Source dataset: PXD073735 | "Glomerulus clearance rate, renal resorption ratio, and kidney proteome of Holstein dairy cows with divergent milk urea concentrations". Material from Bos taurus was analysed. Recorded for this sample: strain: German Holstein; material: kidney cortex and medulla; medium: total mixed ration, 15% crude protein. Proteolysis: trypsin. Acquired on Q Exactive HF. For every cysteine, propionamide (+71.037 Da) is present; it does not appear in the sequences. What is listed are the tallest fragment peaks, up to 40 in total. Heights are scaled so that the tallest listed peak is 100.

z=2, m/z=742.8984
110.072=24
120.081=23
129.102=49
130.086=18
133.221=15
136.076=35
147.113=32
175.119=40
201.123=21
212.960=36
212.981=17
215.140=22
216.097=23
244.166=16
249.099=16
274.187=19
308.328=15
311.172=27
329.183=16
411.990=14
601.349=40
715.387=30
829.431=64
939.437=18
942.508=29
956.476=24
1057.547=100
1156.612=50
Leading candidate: LSQVDLNNPMVVR
Reliability: 0.99
Formula: C63H109N19O20S | Monoisotopic mass: 1483.7817 Da | Precursor mass error: +0.4 ppm | Matched intensity: 55% | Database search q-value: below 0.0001 | Organism: Bos taurus | Observed mass: 1483.782 Da | Order not shown by the fragments: L1-S2, P9-V11
Peaks accounted for:
y1: 175.119
b2: 201.123
int(SQ): 216.097
y2: 274.187
b3-H2O: 311.172
b3: 329.183
y5: 601.349
y6: 715.387
y7: 829.431
y8: 942.508
y9: 1057.547
y10: 1156.612